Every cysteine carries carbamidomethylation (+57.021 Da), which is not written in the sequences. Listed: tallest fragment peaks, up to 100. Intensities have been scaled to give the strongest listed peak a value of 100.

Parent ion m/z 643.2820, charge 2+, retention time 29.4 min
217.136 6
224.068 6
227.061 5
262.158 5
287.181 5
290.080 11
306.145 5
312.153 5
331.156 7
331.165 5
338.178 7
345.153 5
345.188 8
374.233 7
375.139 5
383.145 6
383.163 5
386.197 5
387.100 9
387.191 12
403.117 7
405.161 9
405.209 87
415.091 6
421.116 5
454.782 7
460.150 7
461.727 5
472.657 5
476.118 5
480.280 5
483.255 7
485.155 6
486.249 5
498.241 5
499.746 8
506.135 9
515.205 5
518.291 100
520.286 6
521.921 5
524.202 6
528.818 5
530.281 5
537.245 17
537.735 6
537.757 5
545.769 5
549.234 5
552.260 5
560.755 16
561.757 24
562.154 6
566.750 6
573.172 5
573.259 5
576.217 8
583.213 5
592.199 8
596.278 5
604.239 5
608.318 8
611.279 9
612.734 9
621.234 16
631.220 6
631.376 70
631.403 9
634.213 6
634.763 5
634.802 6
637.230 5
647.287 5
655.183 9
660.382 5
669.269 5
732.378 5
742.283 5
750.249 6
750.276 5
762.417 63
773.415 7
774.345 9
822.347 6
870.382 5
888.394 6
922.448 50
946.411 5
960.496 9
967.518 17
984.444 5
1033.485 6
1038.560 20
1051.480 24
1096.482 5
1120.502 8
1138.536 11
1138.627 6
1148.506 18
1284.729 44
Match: M[Oxidation]SECMLLGSNK
Reliability: very high, 99%
Intensity explained: 44%
Measured neutral mass: 1284.549 Da
Order not fixed by the main ion series: M1-S2, G8-K11
Matched peaks: 290.080 internal-EC, 405.161 internal-CML, 405.209 y4, 460.150 b4-64, 461.727 y8(2+), 506.135 b4-18, 518.291 y5, 560.755 y10-18(2+), 611.279 precursor-64(2+), 631.376 y6, 634.763 precursor-17(2+), 655.183 b5, 762.417 y7, 922.448 y8, 1033.485 y9-18, 1051.480 y9, 1120.502 y10-18

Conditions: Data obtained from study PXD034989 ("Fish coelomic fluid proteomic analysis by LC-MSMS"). Protease used: trypsin. Instrument: timsTOF Pro.